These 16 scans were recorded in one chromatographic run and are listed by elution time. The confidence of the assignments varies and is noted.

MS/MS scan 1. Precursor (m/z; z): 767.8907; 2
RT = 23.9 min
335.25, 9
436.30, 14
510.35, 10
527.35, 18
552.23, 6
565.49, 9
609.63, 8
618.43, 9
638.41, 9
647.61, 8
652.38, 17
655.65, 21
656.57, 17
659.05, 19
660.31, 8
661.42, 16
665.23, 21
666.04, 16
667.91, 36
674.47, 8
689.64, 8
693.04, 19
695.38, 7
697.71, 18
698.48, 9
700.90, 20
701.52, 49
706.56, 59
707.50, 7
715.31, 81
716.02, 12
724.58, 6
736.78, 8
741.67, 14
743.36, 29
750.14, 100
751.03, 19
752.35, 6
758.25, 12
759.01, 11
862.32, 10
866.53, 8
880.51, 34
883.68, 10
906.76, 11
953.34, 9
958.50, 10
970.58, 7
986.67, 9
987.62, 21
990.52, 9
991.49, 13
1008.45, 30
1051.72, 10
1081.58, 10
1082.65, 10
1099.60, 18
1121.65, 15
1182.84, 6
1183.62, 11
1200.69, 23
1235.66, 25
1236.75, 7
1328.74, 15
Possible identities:
1. SLVNLQNNSQ[Deamidated]TKTS 99%
Annotation: [(335.25, "y3"), (436.30, "y4"), (510.35, "b5-NH3"), (527.35, "b5"), (565.49, "y5"), (618.43, "y11(2+)"), (638.41, "b6-NH3"), (652.38, "y6"), (667.91, "y12(2+)"), (706.56, "b13-H2O(2+)"), (715.31, "b13(2+) or y13-H2O(2+)"), (724.58, "y13(2+)"), (752.35, "b7-NH3"), (866.53, "b8-NH3"), (880.51, "y8"), (970.58, "b9"), (990.52, "y9-H2O"), (991.49, "y9-NH3"), (1008.45, "y9"), (1081.58, "b10-H2O"), (1099.60, "b10"), (1121.65, "y10"), (1182.84, "b11-H2O"), (1183.62, "b11-NH3"), (1200.69, "b11"), (1235.66, "y11"), (1236.75, "y11 13C"), (1328.74, "b12")]

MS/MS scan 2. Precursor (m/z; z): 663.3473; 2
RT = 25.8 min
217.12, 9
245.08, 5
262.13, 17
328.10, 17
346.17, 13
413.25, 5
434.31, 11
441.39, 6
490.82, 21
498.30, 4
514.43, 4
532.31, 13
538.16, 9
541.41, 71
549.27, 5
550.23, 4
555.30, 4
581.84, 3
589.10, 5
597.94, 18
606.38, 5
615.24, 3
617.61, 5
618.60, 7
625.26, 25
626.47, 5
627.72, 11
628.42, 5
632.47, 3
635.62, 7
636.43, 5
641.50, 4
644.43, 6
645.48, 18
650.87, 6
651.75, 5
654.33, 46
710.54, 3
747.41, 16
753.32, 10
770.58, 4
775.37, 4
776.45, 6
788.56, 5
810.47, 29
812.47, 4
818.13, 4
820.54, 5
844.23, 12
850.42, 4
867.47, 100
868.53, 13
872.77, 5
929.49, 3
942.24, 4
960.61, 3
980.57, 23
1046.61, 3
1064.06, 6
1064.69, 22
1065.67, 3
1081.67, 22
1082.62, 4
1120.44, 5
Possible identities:
1. MLTIGGKSFQ[Deamidated]SR 98%
Annotation: [(217.12, "a2"), (262.13, "y2"), (328.10, "b3-H2O"), (346.17, "b3"), (434.31, "y8(2+)"), (441.39, "b4-H2O"), (490.82, "y9(2+)"), (498.30, "b5-H2O"), (532.31, "y10-H2O(2+)"), (538.16, "y4"), (541.41, "y10(2+)"), (555.30, "b6-H2O"), (597.94, "y11(2+)"), (625.26, "y5"), (654.33, "precursor-H2O(2+)"), (753.32, "y6"), (770.58, "b8-H2O"), (788.56, "b8"), (810.47, "y7"), (850.42, "y8-NH3"), (867.47, "y8"), (868.53, "y8 13C"), (980.57, "y9"), (1046.61, "b10-H2O"), (1064.69, "b10"), (1065.67, "b10 13C"), (1081.67, "y10"), (1082.62, "y10 13C")]

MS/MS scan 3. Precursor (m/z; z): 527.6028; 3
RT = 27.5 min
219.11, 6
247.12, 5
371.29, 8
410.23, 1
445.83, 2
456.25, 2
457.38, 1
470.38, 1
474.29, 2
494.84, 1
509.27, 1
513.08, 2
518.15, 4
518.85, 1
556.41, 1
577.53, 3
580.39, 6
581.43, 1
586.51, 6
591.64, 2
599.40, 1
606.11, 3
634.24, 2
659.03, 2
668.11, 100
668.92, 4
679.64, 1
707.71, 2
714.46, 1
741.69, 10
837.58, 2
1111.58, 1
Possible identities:
1. VFYQ[Deamidated]EKADEVPVR 65%
Annotation: [(219.11, "a2"), (247.12, "b2"), (371.29, "y3"), (445.83, "y11(3+)"), (577.53, "y10-H2O(2+)"), (586.51, "y10(2+)"), (606.11, "b10(2+)"), (668.11, "y11(2+) or b5"), (714.46, "y6"), (741.69, "y12(2+)"), (1111.58, "b9")]

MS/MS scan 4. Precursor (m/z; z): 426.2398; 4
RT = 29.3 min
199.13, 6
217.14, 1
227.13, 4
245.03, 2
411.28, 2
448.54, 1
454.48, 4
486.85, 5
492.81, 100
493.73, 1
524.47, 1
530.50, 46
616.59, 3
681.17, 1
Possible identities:
1. ILDQSAEKIVETAKR selected as M+1 45%
2. ILDQ[Deamidated]SAEKIVETAKR 15%
Annotation for the first candidate: [(199.13, "a2"), (227.13, "b2"), (411.28, "y11(3+)"), (616.59, "y11(2+)")]

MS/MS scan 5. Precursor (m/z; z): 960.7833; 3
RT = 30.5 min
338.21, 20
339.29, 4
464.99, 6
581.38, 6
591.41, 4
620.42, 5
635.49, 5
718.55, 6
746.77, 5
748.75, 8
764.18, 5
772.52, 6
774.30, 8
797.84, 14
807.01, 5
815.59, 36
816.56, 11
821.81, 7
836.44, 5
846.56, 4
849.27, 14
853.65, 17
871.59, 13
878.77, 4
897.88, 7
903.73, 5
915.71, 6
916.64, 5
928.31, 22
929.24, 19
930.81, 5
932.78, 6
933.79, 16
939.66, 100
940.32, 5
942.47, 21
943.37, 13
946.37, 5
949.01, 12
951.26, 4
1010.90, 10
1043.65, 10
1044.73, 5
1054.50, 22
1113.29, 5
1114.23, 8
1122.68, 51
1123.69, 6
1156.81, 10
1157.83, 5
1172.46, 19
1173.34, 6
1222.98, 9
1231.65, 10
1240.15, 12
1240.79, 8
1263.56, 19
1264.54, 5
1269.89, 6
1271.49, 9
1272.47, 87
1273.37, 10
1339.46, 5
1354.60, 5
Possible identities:
1. GMM[Oxidation]TTVHSYTNDQQ[Deamidated]ILDLPHKDYR 40%
2. GM[Oxidation]MTTVHSYTNDQQ[Deamidated]ILDLPHKDYR 35%
3. GM[Oxidation]MTTVHSYTNDQ[Deamidated]QILDLPHKDYR 25%
Annotation for the first candidate: [(338.21, "y2"), (464.99, "y7(2+)"), (581.38, "y4"), (635.49, "y10(2+)"), (718.55, "y5"), (764.18, "y12(2+)"), (774.30, "b7"), (815.59, "y6"), (816.56, "y6 13C"), (821.81, "y13(2+)"), (849.27, "y21(3+)"), (878.77, "y14(2+)"), (1010.90, "y16(2+)"), (1043.65, "y8"), (1044.73, "y8 13C"), (1054.50, "y17(2+)"), (1122.68, "y18(2+)"), (1156.81, "y9"), (1157.83, "y9 13C"), (1172.46, "y19(2+)"), (1222.98, "y20(2+)"), (1269.89, "y10"), (1272.47, "b22(2+)"), (1354.60, "b12")]

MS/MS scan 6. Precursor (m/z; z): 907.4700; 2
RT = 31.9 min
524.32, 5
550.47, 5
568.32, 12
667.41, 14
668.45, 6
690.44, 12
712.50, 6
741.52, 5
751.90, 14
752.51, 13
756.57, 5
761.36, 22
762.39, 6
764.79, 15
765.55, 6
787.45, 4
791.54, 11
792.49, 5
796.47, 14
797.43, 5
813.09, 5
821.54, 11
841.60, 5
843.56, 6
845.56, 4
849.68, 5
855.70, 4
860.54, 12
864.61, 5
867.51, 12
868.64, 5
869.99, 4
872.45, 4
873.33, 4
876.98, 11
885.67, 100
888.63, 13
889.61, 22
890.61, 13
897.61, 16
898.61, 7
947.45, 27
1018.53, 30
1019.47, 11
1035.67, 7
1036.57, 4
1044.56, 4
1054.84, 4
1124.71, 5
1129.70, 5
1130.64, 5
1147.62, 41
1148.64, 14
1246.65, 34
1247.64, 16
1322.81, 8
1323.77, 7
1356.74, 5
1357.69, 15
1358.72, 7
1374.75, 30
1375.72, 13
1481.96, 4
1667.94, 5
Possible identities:
1. [Delta:H(2)C(2)]-TAIKQVEASVANNEADK 55%
Annotation: [(550.47, "b5-H2O"), (568.32, "b5"), (667.41, "b6"), (668.45, "b6 13C"), (690.44, "y6"), (751.90, "y14(2+)"), (761.36, "y7"), (762.39, "y7 13C"), (796.47, "b7"), (797.43, "b7 13C"), (860.54, "y8"), (867.51, "b8"), (868.64, "b8 13C"), (947.45, "y9"), (1018.53, "y10"), (1019.47, "y10 13C"), (1035.67, "b10-H2O"), (1124.71, "b11"), (1147.62, "y11"), (1148.64, "y11 13C"), (1246.65, "y12"), (1247.64, "y12 13C"), (1356.74, "y13-H2O"), (1357.69, "y13-NH3"), (1358.72, "y13-NH3 13C"), (1374.75, "y13"), (1375.72, "y13 13C"), (1667.94, "b16")]

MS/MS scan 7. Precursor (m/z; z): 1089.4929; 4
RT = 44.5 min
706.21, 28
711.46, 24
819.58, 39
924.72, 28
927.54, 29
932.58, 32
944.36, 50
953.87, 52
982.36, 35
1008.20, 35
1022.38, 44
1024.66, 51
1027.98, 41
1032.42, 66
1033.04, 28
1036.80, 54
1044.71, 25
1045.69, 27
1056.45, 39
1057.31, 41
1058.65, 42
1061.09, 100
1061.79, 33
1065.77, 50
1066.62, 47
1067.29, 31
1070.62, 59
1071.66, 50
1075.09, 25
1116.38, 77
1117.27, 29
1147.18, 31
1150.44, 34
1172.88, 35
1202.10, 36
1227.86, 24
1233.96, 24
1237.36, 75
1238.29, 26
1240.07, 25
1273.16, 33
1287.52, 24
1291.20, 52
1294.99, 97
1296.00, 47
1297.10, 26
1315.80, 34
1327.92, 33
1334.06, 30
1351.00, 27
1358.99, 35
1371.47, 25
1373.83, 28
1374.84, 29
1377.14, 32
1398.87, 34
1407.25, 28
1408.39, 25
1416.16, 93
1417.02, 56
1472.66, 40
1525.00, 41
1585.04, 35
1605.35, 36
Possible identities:
1. LPQEAVNHQETYLNQDELTSHIQ[Deamidated]AYDEQMSEYMNKR selected as M+1 35%
2. LPQEAVNHQ[Deamidated]ETYLNQDELTSHIQ[Deamidated]AYDEQMSEYMNKR 10%
3. LPQ[Deamidated]EAVNHQETYLNQDELTSHIQ[Deamidated]AYDEQMSEYMNKR 10%
4. LPQEAVN[Deamidated]HQETYLNQDELTSHIQ[Deamidated]AYDEQMSEYMNKR 10%
Annotation for the first candidate: [(706.21, "b12(2+)"), (711.46, "y5"), (927.54, "y7"), (982.36, "y24(3+)"), (1036.80, "y25(3+)"), (1058.65, "y8"), (1116.38, "y18(2+)"), (1237.36, "y20(2+)"), (1294.99, "y21(2+)"), (1315.80, "y10"), (1358.99, "y22(2+)"), (1407.25, "y23-H2O(2+)"), (1416.16, "y23(2+)"), (1472.66, "y24(2+)"), (1585.04, "b27(2+)")]

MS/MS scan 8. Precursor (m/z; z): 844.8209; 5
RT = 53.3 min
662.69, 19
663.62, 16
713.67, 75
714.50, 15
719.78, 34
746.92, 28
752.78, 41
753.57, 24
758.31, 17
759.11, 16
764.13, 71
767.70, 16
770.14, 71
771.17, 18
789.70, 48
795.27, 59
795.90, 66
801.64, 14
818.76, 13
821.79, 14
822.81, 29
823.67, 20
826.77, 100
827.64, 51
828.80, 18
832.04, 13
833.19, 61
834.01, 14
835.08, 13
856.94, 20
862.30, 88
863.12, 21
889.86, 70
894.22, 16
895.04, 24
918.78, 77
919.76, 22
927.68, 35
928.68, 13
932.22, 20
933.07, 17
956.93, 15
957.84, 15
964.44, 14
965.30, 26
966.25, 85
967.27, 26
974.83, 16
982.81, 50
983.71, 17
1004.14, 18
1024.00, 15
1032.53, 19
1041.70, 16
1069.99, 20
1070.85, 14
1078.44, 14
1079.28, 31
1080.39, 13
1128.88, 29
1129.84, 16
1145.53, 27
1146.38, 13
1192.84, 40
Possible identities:
1. KN[Deamidated]QLINEFKTHESDTGSPEVQIAILTDSIN[Deamidated]NLNEHLR 10%
2. KNQ[Deamidated]LINEFKTHESDTGSPEVQIAILTDSIN[Deamidated]NLNEHLR 10%
3. KNQLIN[Deamidated]EFKTHESDTGSPEVQIAILTDSIN[Deamidated]NLNEHLR 10%
4. KN[Deamidated]QLINEFKTHESDTGSPEVQIAILTDSINN[Deamidated]LNEHLR 5%
Annotation for the first candidate: [(719.78, "b19(3+)"), (764.13, "y20(3+)"), (833.19, "b22(3+)"), (966.25, "b17(2+) or b26(3+)"), (1032.53, "y18(2+)"), (1079.28, "b19(2+)"), (1128.88, "b20(2+)"), (1145.53, "y20(2+)"), (1192.84, "b21(2+)")]

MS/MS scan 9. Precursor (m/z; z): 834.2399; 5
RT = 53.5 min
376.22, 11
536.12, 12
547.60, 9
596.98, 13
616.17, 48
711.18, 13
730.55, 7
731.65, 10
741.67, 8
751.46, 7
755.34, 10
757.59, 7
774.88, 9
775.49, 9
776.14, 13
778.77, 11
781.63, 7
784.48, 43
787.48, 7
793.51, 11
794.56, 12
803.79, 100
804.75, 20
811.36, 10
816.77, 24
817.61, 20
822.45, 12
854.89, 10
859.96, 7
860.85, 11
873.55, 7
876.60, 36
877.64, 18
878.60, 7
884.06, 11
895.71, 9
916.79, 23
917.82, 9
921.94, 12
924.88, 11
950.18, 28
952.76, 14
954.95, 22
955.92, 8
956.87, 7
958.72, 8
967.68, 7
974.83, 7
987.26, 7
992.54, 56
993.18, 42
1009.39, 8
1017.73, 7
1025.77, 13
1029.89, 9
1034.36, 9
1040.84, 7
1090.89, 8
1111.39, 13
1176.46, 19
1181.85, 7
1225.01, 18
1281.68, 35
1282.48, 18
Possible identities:
1. SLGLTGKVAEHVLDEIGITSNKN[Deamidated]AIPYDPEKPFVTSGIR 30%
2. SLGLTGKVAEHVLDEIGITSN[Deamidated]KNAIPYDPEKPFVTSGIR 25%
3. SLGLTGKVAEHVLDEIGITSNKNAIPYDPEKPFVTSGIR selected as M+1 15%
Annotation for the first candidate: [(547.60, "b11(2+)"), (596.98, "b12(2+)"), (616.17, "y11(2+)"), (711.18, "b14(2+)"), (755.34, "b22(3+) or y13(2+)"), (775.49, "b15(2+)"), (803.79, "y14(2+)"), (859.96, "y15(2+)"), (873.55, "y24(3+)"), (876.60, "y8"), (877.64, "y8 13C"), (895.71, "y16(2+)"), (916.79, "y25(3+) or b18(2+)"), (954.95, "y26(3+)"), (958.72, "b19-H2O(2+)"), (967.68, "b19(2+)"), (992.54, "y27(3+)"), (1025.77, "y28(3+)"), (1225.01, "y22(2+) or b24(2+)"), (1281.68, "b25(2+)")]

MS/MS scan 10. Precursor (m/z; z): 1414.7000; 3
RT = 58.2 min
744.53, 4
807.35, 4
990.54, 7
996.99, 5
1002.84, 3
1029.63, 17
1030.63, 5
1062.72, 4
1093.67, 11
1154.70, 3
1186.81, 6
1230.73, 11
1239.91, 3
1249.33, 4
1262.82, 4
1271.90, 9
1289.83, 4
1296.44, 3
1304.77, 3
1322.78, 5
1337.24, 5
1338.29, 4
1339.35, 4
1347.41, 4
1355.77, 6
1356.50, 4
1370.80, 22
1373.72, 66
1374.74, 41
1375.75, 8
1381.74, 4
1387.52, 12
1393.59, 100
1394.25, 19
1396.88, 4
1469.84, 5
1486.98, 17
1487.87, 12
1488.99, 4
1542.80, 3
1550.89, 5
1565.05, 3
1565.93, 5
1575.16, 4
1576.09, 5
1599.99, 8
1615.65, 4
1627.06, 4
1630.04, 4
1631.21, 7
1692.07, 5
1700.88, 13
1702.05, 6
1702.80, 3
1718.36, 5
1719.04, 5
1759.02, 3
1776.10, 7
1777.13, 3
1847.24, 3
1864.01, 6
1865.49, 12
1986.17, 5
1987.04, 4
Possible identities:
1. RM[Oxidation]NIFEASQPNFLEQ[Deamidated]LDLSKYTLLPNTAGASTAEEAVR 40%
2. RM[Oxidation]NIFEASQPNFLEQLDLSKYTLLPN[Deamidated]TAGASTAEEAVR 15%
3. RM[Oxidation]NIFEASQPN[Deamidated]FLEQLDLSKYTLLPNTAGASTAEEAVR 10%
Annotation for the first candidate: [(807.35, "b6"), (990.54, "y10"), (1093.67, "b9 or y30(3+)"), (1271.90, "b21(2+)"), (1304.77, "b11"), (1355.77, "y14-H2O"), (1373.72, "y14"), (1374.74, "y14 13C"), (1387.52, "y26-H2O(2+)"), (1486.98, "y15"), (1487.87, "y15 13C"), (1599.99, "y16"), (1627.06, "b28(2+)"), (1700.88, "y17"), (1702.05, "y17 13C"), (1718.36, "y32(2+)"), (1864.01, "y18")]

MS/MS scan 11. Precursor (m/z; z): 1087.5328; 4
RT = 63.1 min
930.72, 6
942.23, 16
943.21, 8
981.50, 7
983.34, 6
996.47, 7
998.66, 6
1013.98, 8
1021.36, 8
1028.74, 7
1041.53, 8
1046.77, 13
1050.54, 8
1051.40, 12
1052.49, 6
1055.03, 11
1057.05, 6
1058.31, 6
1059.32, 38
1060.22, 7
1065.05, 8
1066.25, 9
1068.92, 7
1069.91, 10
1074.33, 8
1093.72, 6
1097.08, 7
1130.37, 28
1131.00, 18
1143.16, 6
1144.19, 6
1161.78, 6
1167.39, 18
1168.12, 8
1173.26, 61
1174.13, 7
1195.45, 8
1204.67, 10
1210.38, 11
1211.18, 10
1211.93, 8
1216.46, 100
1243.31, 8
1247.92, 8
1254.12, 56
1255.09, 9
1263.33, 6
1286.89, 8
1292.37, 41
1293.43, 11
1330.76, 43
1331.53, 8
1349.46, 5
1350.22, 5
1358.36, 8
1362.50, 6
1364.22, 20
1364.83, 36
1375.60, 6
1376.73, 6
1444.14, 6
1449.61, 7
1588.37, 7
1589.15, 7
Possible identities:
1. AGQTDDLEQTINYAELYHVC[Carbamidomethyl]KDIVEGEPVKLVETLAER selected as M+1 50%
2. AGQTDDLEQTIN[Deamidated]YAELYHVC[Carbamidomethyl]KDIVEGEPVKLVETLAER 10%
3. AGQ[Deamidated]TDDLEQTINYAELYHVC[Carbamidomethyl]KDIVEGEPVKLVETLAER 5%
4. AGQTDDLEQ[Deamidated]TINYAELYHVC[Carbamidomethyl]KDIVEGEPVKLVETLAER 5%
Annotation for the first candidate: [(1059.32, "b10 or y27(3+)"), (1130.37, "y29(3+)"), (1173.26, "y30(3+)"), (1254.12, "y32(3+)"), (1292.37, "y33(3+) or y22(2+)"), (1330.76, "b23-H2O(2+) or y34(3+)"), (1349.46, "y23(2+)"), (1364.22, "y35(3+)"), (1449.61, "b13")]

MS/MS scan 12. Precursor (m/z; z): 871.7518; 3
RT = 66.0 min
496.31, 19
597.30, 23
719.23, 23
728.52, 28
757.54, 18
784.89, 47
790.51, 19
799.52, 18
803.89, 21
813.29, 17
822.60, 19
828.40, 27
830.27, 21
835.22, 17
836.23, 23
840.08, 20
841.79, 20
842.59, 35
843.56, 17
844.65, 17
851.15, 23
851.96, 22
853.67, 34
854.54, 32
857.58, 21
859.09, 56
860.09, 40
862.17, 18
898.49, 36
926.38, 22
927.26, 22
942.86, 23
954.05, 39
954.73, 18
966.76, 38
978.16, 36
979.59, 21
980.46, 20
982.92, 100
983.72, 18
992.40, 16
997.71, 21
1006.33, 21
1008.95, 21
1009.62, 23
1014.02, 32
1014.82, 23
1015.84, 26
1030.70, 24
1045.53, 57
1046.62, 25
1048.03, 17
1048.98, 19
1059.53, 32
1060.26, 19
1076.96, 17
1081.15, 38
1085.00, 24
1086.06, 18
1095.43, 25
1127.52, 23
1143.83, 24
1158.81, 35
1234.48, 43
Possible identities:
1. SAGQVTGQIEEINQLFDWTWYK 90%
Annotation: [(496.31, "y3"), (597.30, "y4"), (728.52, "b14(2+)"), (757.54, "y11(2+)"), (784.89, "b15(2+)"), (842.59, "b9"), (843.56, "b9 13C"), (898.49, "y6"), (1045.53, "y7"), (1046.62, "y7 13C"), (1059.53, "b19(2+)"), (1143.83, "b20-H2O(2+)"), (1158.81, "y8"), (1234.48, "b21(2+)")]

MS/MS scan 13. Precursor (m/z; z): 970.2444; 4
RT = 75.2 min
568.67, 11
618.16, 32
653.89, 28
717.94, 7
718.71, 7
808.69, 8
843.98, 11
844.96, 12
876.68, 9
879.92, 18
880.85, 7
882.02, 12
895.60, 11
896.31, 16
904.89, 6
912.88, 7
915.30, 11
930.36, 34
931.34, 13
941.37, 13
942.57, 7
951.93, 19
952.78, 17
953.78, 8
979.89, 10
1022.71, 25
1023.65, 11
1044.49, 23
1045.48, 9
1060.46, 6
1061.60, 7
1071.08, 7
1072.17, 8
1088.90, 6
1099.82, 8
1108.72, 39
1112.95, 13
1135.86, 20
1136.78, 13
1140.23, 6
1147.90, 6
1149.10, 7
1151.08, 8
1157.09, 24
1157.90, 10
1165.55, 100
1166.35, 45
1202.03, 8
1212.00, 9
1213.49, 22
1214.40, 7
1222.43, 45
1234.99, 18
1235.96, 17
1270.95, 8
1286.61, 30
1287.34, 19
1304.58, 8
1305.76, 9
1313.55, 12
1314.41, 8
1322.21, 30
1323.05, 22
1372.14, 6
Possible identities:
1. VPTPNVSLVDLVAELNQEVTAEEVN[Deamidated]AALKEAAEGDLK selected as M+1 45%
2. VPTPN[Deamidated]VSLVDLVAELNQEVTAEEVN[Deamidated]AALKEAAEGDLK 15%
3. VPTPNVSLVDLVAELN[Deamidated]QEVTAEEVN[Deamidated]AALKEAAEGDLK 10%
4. VPTPNVSLVDLVAELNQ[Deamidated]EVTAEEVN[Deamidated]AALKEAAEGDLK 5%
Annotation for the first candidate: [(618.16, "b12(2+)"), (808.69, "b8"), (930.36, "y18(2+)"), (1022.71, "b10"), (1023.65, "b10 13C"), (1060.46, "b20(2+)"), (1099.82, "y21-H2O(2+)"), (1108.72, "y21(2+)"), (1135.86, "b11"), (1136.78, "b11 13C"), (1165.55, "y22(2+)"), (1222.43, "y23(2+)"), (1234.99, "b12"), (1235.96, "b12 13C"), (1305.76, "b13"), (1322.21, "y25(2+)"), (1372.14, "y26(2+)")]

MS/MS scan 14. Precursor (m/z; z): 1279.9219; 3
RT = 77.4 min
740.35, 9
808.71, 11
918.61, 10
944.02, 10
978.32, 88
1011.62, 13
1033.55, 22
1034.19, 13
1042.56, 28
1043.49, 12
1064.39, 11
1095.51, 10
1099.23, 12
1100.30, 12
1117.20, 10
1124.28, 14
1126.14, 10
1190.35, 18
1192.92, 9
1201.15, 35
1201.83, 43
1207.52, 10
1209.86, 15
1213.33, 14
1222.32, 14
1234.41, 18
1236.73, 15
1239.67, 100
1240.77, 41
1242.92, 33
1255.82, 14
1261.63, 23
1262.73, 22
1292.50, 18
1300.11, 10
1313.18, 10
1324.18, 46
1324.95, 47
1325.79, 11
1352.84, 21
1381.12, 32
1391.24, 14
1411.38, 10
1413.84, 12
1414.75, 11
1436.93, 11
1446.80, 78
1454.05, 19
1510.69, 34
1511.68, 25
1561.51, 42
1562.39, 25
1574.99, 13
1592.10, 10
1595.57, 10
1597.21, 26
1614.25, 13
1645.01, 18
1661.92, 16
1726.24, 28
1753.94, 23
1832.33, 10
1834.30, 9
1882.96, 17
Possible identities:
1. GISEEEATEMIVM[Oxidation]GFIEPFTKELPMEYAVEMN[Deamidated]R 55%
2. GISEEEATEMIVM[Oxidation]GFIEPFTKELPMEYAVEMNR selected as M+1 30%
Annotation for the first candidate: [(978.32, "y16(2+)"), (1064.39, "b19(2+)"), (1201.83, "y20(2+)"), (1234.41, "b22-H2O(2+)"), (1242.92, "b22(2+)"), (1300.11, "b23(2+)"), (1324.95, "y22(2+)"), (1381.12, "y23(2+)"), (1413.84, "b25(2+)"), (1446.80, "y24(2+)"), (1561.51, "y26(2+)"), (1595.57, "b28(2+)"), (1597.21, "y27(2+)"), (1645.01, "b29(2+)"), (1661.92, "y28(2+)"), (1753.94, "b16"), (1832.33, "b32(2+)"), (1834.30, "y31(2+)"), (1882.96, "b17")]

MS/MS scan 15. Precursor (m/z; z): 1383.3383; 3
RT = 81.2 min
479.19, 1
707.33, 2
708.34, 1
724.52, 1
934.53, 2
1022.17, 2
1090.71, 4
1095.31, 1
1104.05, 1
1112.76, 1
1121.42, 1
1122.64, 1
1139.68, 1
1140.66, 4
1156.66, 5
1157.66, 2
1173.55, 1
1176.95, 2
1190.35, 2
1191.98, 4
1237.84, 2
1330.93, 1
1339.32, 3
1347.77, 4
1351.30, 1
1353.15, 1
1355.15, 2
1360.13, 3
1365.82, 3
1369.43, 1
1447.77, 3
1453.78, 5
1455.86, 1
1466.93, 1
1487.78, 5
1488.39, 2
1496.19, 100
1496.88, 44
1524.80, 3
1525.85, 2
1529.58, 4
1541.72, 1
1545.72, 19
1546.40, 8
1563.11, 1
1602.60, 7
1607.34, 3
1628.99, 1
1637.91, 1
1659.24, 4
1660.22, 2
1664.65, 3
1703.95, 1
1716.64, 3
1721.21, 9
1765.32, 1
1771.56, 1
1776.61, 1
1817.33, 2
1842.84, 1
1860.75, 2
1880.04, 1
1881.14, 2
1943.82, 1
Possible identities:
1. ANQNSSN[Deamidated]DLLVPGAAQAIDQ[Deamidated]MKLEIASEFGVNLGADTTSR 30%
2. ANQNSSN[Deamidated]DLLVPGAAQ[Deamidated]AIDQMKLEIASEFGVNLGADTTSR 15%
3. AN[Deamidated]QNSSNDLLVPGAAQAIDQ[Deamidated]MKLEIASEFGVNLGADTTSR 10%
4. ANQ[Deamidated]NSSNDLLVPGAAQAIDQ[Deamidated]MKLEIASEFGVNLGADTTSR 10%
Annotation for the first candidate: [(934.53, "y9"), (1090.71, "y11"), (1140.66, "b11-NH3"), (1157.66, "b11"), (1237.84, "y12"), (1365.82, "b14-NH3"), (1496.19, "y29(2+)"), (1524.80, "y15"), (1525.85, "y15 13C"), (1545.72, "y30(2+)"), (1602.60, "y31(2+)"), (1659.24, "y32(2+)"), (1716.64, "y33(2+)"), (1721.21, "b33(2+)"), (1881.14, "b19")]

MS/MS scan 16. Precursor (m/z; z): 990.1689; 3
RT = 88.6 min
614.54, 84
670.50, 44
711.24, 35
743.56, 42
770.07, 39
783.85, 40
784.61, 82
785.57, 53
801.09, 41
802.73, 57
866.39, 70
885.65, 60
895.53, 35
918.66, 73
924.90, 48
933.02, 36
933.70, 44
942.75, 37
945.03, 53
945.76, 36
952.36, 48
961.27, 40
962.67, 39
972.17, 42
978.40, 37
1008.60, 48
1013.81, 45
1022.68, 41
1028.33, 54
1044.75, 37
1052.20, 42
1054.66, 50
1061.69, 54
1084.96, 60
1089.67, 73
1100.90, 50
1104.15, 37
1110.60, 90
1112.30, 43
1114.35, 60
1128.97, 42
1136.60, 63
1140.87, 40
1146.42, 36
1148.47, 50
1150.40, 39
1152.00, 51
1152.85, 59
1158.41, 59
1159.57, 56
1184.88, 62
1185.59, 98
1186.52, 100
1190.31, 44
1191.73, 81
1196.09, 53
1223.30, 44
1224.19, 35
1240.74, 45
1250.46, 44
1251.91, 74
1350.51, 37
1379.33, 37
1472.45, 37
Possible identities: not identified

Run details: Source species: Bacillus subtilis subsp. subtilis str. 168. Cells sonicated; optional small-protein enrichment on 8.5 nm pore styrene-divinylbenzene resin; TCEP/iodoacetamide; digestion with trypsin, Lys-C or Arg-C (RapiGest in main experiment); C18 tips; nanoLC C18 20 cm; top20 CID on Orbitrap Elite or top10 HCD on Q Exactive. The sample: strain: 168 trp+; material: cells (intracellular proteins); extract: Arg-C digest; method: LTQ Orbitrap Elite, CID. Protein digestion was performed with trypsin. Fragmentation = CID. Expect fragment mass errors of up to 0.5 m/z.